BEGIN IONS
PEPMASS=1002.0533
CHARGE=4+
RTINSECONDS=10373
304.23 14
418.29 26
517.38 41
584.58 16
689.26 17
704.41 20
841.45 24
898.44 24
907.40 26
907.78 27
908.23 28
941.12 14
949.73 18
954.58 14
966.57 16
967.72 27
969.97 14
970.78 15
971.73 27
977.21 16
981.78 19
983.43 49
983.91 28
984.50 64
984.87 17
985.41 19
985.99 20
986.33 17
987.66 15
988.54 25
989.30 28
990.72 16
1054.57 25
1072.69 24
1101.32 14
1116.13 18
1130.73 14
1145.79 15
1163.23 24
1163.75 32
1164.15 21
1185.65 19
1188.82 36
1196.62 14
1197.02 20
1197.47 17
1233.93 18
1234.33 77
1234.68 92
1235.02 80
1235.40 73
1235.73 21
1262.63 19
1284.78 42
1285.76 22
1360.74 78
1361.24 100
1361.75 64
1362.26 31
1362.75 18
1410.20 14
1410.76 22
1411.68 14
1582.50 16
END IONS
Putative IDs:
1. (itraq8)-LVPELDTIVPLESTK(itraq8)AYNMVDIIHSVVDER isolated at M+1 | highly likely
Theoretical neutral mass: 4003.1801 Da
Cleavages seen: 10 of 29
Measured neutral mass: 4004.184 Da (M+1 peak)
Assigned peaks: 304.23 is y2, 418.29 is b1, 517.38 is b2, 704.41 is y6, 841.45 is y7, 907.78 is y21(3+), 954.58 is y8, 971.73 is b6, 1054.57 is b7-H2O, 1072.69 is b7, 1185.65 is b8, 1234.68 is b28(3+), 1284.78 is b9, 1285.76 is b9 M+1, 1360.74 is y21(2+), 1410.20 is y22(2+), 1582.50 is b23(2+)

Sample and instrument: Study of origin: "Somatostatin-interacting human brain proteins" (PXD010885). The specimen is from Homo sapiens. Recorded for this sample: material: brain frontal lobe extract; clinical group: non-dementia postmortem; extract: streptavidin affinity capture eluate with biotinylated somatostatin peptide baits; mixed baits: SST28, SST14, SST14Δ7–10 control. The protease used was trypsin. Instrument used: Orbitrap Fusion ETD. Fragmentation used: CID. Fragment tolerance: 0.5 m/z.